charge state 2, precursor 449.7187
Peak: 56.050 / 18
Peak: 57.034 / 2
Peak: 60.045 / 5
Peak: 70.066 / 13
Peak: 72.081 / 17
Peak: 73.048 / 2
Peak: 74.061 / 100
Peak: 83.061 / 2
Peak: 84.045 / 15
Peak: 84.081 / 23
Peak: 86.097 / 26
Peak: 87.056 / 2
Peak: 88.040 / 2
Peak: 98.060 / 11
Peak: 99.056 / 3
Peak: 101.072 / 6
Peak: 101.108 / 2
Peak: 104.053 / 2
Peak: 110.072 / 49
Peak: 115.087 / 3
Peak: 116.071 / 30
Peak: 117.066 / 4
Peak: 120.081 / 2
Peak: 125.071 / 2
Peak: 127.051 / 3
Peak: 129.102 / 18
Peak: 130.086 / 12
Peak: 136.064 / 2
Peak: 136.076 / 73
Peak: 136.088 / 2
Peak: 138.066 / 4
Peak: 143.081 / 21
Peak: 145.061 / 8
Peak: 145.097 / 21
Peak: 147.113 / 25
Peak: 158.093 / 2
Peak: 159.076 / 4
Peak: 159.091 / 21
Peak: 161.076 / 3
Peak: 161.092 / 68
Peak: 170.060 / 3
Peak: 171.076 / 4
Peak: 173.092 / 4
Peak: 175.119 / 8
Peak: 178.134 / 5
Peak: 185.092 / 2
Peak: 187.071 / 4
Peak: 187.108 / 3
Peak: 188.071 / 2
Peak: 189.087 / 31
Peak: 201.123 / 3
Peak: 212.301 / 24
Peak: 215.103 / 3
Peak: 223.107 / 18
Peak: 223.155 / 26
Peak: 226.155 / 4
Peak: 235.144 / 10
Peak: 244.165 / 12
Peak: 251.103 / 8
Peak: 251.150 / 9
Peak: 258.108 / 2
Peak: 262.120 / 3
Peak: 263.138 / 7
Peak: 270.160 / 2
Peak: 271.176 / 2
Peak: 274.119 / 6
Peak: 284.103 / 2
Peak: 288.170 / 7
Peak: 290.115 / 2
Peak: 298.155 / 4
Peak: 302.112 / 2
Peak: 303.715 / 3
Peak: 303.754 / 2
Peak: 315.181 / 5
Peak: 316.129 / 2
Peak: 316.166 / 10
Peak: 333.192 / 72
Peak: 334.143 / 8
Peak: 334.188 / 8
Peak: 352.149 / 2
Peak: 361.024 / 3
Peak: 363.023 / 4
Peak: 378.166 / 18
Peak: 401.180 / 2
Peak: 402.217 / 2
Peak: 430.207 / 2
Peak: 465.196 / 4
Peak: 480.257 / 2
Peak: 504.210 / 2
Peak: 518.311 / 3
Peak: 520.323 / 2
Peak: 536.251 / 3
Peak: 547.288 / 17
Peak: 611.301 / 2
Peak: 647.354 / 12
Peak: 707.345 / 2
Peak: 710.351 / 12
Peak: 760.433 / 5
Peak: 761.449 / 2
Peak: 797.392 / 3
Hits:
- TSYVDWK: secure
Modified residues: none; Elemental formula: C42H59N9O13; Theoretical neutral mass: 897.4232 Da; Precursor error: -0.4 ppm; Bond coverage: 4 of 6; Protein match: ABC transporter substrate-binding protein (mtsA2, A0A3F3H2L0); Residues the ladder does not order: T1-S2, V4-D5
Fragment assignments: y1 at 147.113, y2 at 333.192, y4 at 547.288, y5 at 710.351, b2 at 189.087, b3 at 352.149, y1-H2O at 129.102, y1-NH3 at 130.086, y2-H2O at 315.181, y2-NH3 at 316.166, y3-H2O at 430.207, b2-H2O at 171.076, b3-H2O at 334.143, a1 at 74.061, a2 at 161.092, internal-VD-CO at 187.108, internal-VD at 215.103, internal-SY-CO at 223.107, internal-YV-CO at 235.144, internal-SY at 251.103, internal-YV at 263.138, internal-DW-CO at 274.119, internal-DW at 302.112, internal-YVD at 378.166, internal-VDW at 401.180, internal-SYVD at 465.196, imm. S at 60.045, imm. V at 72.081, imm. K-NH3 at 84.081, imm. D at 88.040, imm. K at 101.108, imm. Y at 136.076, imm. W at 159.091

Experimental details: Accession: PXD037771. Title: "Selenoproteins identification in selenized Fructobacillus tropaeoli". Origin (species): Fructobacillus tropaeoli. Sample details: strain: CRL 2034; material: cell-free extract; medium: MRSf; time: 24 h growth; extract: size-exclusion chromatography selenium peak fraction, trypsin digest. Digested with trypsin. Measured on Q Exactive HF (HCD).